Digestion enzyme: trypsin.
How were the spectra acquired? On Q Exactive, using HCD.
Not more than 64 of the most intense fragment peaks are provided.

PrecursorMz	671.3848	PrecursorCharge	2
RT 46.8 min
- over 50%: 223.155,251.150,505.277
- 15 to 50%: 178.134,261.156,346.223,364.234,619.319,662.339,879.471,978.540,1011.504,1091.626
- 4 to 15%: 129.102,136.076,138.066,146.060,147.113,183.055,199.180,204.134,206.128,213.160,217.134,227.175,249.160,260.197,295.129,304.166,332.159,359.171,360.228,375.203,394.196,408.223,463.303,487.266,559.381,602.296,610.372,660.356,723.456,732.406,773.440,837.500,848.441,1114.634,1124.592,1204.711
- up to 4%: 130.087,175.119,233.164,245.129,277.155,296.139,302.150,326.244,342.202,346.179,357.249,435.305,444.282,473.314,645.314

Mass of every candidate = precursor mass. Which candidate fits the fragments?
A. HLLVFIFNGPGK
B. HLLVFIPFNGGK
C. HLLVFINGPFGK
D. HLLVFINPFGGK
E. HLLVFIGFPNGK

Option D. Ion matches (b and y): 13 for A, 15 for B, 15 for C, 17 for D and 13 for E.

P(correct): 0.99
Annotated peaks:
251.150	b2
223.155	a2
505.277	y5
346.223	b3-H2O
1091.626	y10
619.319	y6
261.156	y3
879.471	y8
364.234	b3
978.540	y9
463.303	b4
199.180	internal-LL-CO
732.406	y7
837.500	b7
610.372	b5
227.175	internal-LL
1204.711	y11
408.223	y4
602.296	y6-NH3
360.228	internal-LVF
129.102	y1-H2O
204.134	y2
723.456	b6
147.113	y1
359.171	internal-NPF
217.134	internal-PF-CO
375.203	internal-FIN
213.160	internal-LV
302.150	internal-PFG
435.305	a4
130.087	y1-NH3
245.129	internal-PF
326.244	internal-LLV
473.314	internal-LLVF